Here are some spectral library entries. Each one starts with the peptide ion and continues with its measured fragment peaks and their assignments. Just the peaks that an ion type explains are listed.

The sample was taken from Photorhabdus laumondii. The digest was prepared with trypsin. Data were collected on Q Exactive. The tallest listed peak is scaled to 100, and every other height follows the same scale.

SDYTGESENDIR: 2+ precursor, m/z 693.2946
<pre>
136.076 / 100.0 imm(Y)
159.077 / 3.3 TG internal
175.072 / 5.9 a_2
175.119 / 10.6 y_1
187.072 / 2.0 GE internal
203.066 / 15.2 b_2
237.124 / 11.1 YT-28 internal
247.108 / 3.3 YT-18 internal
265.119 / 13.0 YT internal
288.120 / 2.6 TGE internal
288.203 / 35.8 y_2
348.120 / 2.5 b_3-18
366.130 / 14.2 b_3
403.230 / 2.6 y_3
449.167 / 4.7 b_4-18
467.178 / 7.7 b_4
506.190 / 2.3 b_5-18
510.733 / 2.0 y_9^2+
517.274 / 6.7 y_4
524.200 / 1.9 b_5
583.262 / 3.6 y_10-18^2+
635.231 / 2.1 b_6-18
646.318 / 7.3 y_5
684.288 / 2.8 prec-18^2+
733.349 / 34.6 y_6
862.391 / 13.9 y_7
901.402 / 3.4 y_8-18
902.391 / 2.9 y_8-17
919.413 / 68.8 y_8
1002.451 / 3.1 y_9-18
1020.460 / 44.0 y_9
1183.524 / 6.2 y_10
</pre>
Posterior probability: 99%

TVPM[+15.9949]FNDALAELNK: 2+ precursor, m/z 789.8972
<pre>
129.103 / 19.5 y_1-18
147.113 / 14.1 y_1
173.129 / 42.5 a_2
201.124 / 11.0 b_2
245.096 / 41.8 PM[+15.9949] internal
261.156 / 21.9 y_2
374.241 / 12.3 y_3
392.165 / 8.3 PM[+15.9949]F internal
503.284 / 8.7 y_4
506.208 / 5.7 PM[+15.9949]FN internal
574.321 / 15.1 y_5
621.233 / 10.0 PM[+15.9949]FND internal
657.839 / 34.9 y_12-64^2+
687.406 / 7.6 y_6
689.837 / 100.0 y_12^2+
758.447 / 11.1 y_7
873.470 / 7.2 y_8
987.512 / 11.5 y_9
1134.580 / 31.9 y_10
1314.668 / 7.3 y_12-64
1378.666 / 8.6 y_12
</pre>
Posterior probability: 99%

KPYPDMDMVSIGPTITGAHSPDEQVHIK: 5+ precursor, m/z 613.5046
<pre>
226.155 / 8.5 b_2
238.118 / 10.4 GPT-18 internal
256.129 / 20.5 GPT internal
260.197 / 8.6 y_2
389.218 / 12.3 b_3
397.255 / 14.7 y_3
459.155 / 12.1 PDMD internal
483.257 / 10.9 y_8^2+
577.301 / 46.1 y_16^3+
595.301 / 10.7 y_10^2+
596.307 / 12.6 y_17^3+
601.299 / 15.0 b_5
659.331 / 23.8 y_12^2+
700.849 / 13.7 y_13-18^2+
709.855 / 81.2 y_13^2+
732.337 / 9.1 b_6
753.429 / 7.9 y_6
766.397 / 39.9 y_14^2+
807.915 / 10.3 y_15-18^2+
816.921 / 46.2 y_15^2+
847.365 / 84.1 b_7
865.447 / 22.9 y_16^2+
884.954 / 11.0 y_17-18^2+
893.959 / 86.9 y_17^2+
965.507 / 44.6 y_8
978.406 / 100.0 b_8
1052.536 / 24.8 y_9
1077.475 / 21.9 b_9
1146.497 / 24.2 b_10-18
1164.510 / 17.4 b_10
1189.596 / 10.4 y_10
</pre>
Posterior probability: 99%

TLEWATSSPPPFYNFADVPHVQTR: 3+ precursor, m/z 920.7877
<pre>
195.113 / 2.8 PP internal
215.139 / 16.4 b_2
298.119 / 3.5 EW-18 internal
316.129 / 3.8 EW internal
341.161 / 3.4 WAT-18 internal
344.182 / 16.8 b_3
359.171 / 3.5 WAT internal
369.207 / 3.6 y_6^2+
404.225 / 6.0 y_3
439.235 / 3.0 PPPF internal
502.266 / 2.8 a_4
503.295 / 3.2 y_4
530.262 / 6.0 b_4
583.287 / 5.0 b_5-18
601.299 / 7.4 b_5
684.335 / 2.9 b_6-18
716.341 / 2.9 PPPFYN internal
737.405 / 39.3 y_6
836.475 / 18.8 y_7
845.921 / 7.6 y_14^2+
858.399 / 4.2 b_8-18
894.448 / 45.6 y_15^2+
942.974 / 100.0 y_16^2+
951.500 / 8.2 y_8
986.489 / 8.9 y_17^2+
1022.538 / 10.1 y_9
1080.532 / 2.8 y_19^2+
1169.607 / 6.3 y_10
1283.650 / 9.0 y_11
1446.716 / 4.8 y_12
1690.837 / 12.9 y_14
1787.888 / 10.3 y_15
</pre>
Posterior probability: 99%